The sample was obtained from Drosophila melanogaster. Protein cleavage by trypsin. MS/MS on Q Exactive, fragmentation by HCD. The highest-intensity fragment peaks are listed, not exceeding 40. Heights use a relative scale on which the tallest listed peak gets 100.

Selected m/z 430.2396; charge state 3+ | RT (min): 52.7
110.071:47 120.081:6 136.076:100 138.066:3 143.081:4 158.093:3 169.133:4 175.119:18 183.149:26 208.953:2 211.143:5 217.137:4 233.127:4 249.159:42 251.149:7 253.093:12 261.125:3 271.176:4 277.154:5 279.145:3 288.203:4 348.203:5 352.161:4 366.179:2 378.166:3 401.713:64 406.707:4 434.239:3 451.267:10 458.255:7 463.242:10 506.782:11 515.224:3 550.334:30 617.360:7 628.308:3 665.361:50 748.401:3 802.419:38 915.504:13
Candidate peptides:
  IYPLHDVYIR, secure, 99%
Cleavages seen: 8 of 9; Protein match: Small ribosomal subunit protein eS1 (RpS3A, P55830); Protein positions: 207-216; Taxon: Drosophila melanogaster; Neutral mass: 1287.697 Da; Order not fixed by the main ion series: I1-Y2
Annotated peaks: {"110.07": "H immonium", "136.08": "Y immonium", "158.09": "y1-NH3", "175.12": "y1", "183.15": "internal PL-CO", "211.14": "internal PL", "233.13": "internal YP-CO", "249.16": "a2", "251.15": "internal LH", "253.09": "internal HD", "261.13": "internal YP", "271.18": "y2-NH3", "277.15": "b2", "288.20": "y2", "348.20": "internal PLH", "352.16": "internal HDV", "366.18": "internal LHD", "378.17": "internal DVY", "401.71": "y6++", "434.24": "y3-NH3", "451.27": "y3", "458.26": "y7++", "506.78": "y8++", "515.22": "internal HDVY", "550.33": "y4", "665.36": "y5", "802.42": "y6", "915.50": "y7"}